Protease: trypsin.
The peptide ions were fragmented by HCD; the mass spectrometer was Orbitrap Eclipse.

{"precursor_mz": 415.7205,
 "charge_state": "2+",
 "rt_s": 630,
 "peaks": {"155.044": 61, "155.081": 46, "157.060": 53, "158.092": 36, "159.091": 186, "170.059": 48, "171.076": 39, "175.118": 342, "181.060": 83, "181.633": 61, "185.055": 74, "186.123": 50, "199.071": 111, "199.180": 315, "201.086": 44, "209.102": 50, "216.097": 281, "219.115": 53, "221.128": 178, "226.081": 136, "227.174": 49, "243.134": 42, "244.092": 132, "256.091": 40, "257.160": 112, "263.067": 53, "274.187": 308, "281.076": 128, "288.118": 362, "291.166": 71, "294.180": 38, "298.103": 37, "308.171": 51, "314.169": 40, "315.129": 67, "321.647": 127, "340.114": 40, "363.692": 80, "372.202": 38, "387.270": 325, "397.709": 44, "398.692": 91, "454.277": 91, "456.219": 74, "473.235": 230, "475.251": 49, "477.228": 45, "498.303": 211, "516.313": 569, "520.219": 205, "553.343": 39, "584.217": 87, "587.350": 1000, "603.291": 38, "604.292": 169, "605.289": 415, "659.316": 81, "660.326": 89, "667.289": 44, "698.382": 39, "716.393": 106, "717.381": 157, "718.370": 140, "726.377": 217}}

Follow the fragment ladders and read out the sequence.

Neutral precursor mass: 829.426 Da, from m/z 415.7205 at charge 2+.

y ions in order from the C-terminus, measured from water plus a proton (19.018):
y1 175.118: +156.100 = R
y2 274.187: +99.069 = V
y3 387.270: +113.083 = L/I
y4 516.313: +129.043 = E
y5 587.350: +71.037 = A
y6 716.393: +129.043 = E
Step from the final y ion to the whole peptide (MH+): 114.04 = N

b series, reading in from the N-terminus, initial value a proton (1.007):
b2 244.092: +243.085 = possibly D + Q, or E + N, or G + W (order not shown)
b3 315.129: +71.037 = A

The peptide in the match is NEAEIVR, at 829.429 Da by calculation. Note that the steps do not separate L from I.

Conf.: near certain
Peak assignments:
y1	175.118
y2	274.187
y3	387.270
y4	516.313
y5	587.350
y5^2+	294.180
y6	716.393
b2	244.092
b3	315.129
y1-NH3	158.092
y2-NH3	257.160
y4-H2O	498.303
y6-H2O	698.382
b2-H2O	226.081
b3-NH3	298.103
a2	216.097
int EA	201.086
int EI	243.134
int AEI	314.169